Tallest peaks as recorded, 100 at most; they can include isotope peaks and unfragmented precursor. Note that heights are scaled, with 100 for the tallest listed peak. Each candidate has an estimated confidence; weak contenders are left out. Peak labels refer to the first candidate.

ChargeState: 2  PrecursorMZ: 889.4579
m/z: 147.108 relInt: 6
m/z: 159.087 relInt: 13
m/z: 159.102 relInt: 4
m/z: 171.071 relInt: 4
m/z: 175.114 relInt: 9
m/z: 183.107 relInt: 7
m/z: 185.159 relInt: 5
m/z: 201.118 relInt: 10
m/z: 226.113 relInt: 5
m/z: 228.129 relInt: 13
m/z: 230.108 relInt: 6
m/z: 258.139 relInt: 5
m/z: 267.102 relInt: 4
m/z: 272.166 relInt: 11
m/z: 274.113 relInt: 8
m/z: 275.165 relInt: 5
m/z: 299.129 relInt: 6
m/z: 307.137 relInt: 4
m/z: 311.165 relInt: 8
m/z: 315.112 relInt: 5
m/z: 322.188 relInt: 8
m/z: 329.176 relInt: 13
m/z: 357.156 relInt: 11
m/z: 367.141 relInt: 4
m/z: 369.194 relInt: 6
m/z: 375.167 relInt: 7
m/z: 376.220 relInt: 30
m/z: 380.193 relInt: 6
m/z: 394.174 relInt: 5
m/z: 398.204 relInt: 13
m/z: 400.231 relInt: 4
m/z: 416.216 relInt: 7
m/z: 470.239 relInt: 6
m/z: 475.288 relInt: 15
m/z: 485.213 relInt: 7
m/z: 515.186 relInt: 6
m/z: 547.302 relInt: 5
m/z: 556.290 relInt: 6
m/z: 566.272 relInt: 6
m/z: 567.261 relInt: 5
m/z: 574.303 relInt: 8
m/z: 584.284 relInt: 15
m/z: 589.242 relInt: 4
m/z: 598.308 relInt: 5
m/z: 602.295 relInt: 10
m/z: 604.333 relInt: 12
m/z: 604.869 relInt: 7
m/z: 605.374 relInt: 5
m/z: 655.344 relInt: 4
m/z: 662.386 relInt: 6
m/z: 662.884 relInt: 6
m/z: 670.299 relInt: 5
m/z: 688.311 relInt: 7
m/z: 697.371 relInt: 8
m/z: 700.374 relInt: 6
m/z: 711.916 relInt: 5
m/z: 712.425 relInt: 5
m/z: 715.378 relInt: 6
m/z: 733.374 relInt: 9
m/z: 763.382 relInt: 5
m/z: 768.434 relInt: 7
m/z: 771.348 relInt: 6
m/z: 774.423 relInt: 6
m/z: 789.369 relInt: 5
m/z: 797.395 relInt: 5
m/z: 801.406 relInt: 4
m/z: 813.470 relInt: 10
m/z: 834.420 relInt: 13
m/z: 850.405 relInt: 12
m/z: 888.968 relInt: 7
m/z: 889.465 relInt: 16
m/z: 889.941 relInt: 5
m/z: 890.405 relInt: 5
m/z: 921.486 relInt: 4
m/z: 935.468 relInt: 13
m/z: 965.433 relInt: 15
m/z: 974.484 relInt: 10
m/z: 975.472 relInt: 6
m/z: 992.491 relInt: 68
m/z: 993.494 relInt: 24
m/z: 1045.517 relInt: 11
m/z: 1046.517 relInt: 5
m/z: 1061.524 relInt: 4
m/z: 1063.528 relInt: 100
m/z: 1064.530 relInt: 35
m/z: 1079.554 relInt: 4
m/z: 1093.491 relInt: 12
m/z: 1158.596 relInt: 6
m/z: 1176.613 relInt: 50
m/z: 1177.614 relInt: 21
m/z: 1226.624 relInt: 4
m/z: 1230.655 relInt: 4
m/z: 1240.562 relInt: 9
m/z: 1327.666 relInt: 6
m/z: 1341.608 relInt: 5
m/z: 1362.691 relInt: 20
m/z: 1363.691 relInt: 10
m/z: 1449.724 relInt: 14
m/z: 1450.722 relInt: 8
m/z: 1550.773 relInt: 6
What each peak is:
376.220	y3
475.288	y4
604.333	y5
733.374	y6
834.420	y7
935.468	y8
992.491	y9
1063.528	y10
1176.613	y11
1362.691	y12
1449.724	y13
1550.773	y14
416.216	b5
602.295	b6
715.378	b7
974.484	y9-H2O
975.472	y9-NH3
1158.596	y11-H2O
398.204	b5-H2O
584.284	b6-H2O
697.371	b7-H2O
574.303	a6
357.156	int TSW-H2O
375.167	int TSW
993.494	y9+i
1064.530	y10+i
1177.614	y11+i
1363.691	y12+i
1450.722	y13+i
Suggested sequence: GAVTSWIAGTTEEVTQK
How sure: very high
PTMs: none; Calculated mass: 1776.8894 Da; Intensity explained: 54%; Bonds covered: 12 of 16; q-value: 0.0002; Residues the ladder does not order: G1-V3, T15-K17

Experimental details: Derived from Arabidopsis thaliana. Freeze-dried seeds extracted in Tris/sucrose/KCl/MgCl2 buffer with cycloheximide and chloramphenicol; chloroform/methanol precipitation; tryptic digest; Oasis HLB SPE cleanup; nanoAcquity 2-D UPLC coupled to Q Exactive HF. Conditions of this sample: strain: Columbia-0; material: germinating seeds; genotype: wild type; extract: total protein, chloroform/methanol precipitation, tryptic digest. The digest was prepared with trypsin. Measured on Q Exactive HF (HCD).